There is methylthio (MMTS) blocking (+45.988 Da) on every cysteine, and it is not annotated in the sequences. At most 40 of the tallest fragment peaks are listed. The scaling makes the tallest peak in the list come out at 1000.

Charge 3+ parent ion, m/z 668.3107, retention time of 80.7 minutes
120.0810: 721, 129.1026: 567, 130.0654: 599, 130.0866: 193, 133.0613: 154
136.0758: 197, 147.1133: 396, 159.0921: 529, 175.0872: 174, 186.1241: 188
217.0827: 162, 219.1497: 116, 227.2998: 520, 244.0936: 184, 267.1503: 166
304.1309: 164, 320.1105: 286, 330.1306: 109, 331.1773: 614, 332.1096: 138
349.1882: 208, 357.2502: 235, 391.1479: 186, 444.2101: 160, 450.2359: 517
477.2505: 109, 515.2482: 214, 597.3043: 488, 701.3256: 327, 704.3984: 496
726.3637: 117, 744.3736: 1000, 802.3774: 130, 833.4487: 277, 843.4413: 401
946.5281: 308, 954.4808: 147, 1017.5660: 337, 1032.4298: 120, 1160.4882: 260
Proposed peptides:
1. GKEEAWTDDQVFFTW(ox)K (high)
Theoretical neutral mass: 2001.9109 Da
Mass error: -0.3 ppm
Matched intensity: 67%
Backbone bonds with an ion: 12 of 15
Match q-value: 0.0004
Annotated peaks: 120.0810 -> Imm-F; 129.1026 -> y1-H2O; 130.0866 -> y1-NH3; 147.1133 -> y1; 159.0921 -> Imm-W; 186.1241 -> b2; 217.0827 -> TD internal; 244.0936 -> DQ internal; 304.1309 -> TW(ox) internal; 330.1306 -> EEA internal; 331.1773 -> y2-H2O; 332.1096 -> TDD internal; 349.1882 -> y2; 444.2101 -> b4; 450.2359 -> y3; 477.2505 -> y7-H2O 2+; 515.2482 -> b5; 597.3043 -> y4; 701.3256 -> b6; 726.3637 -> y5-H2O; 744.3736 -> y5; 802.3774 -> b7; 843.4413 -> y6; 954.4808 -> y7-NH3; 1032.4298 -> b9; 1160.4882 -> b10

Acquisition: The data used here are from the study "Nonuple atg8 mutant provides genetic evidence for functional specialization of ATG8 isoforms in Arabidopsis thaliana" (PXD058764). In terms of species, the sample is from Arabidopsis thaliana. Sample details: strain: Col-0; material: seedlings, 7-day-old; extract: streptavidin pull-down of biotinylated proteins, on-bead trypsin digest. The sample was digested using trypsin. Peptides were fragmented with HCD and the spectra were recorded on Orbitrap Exploris 480.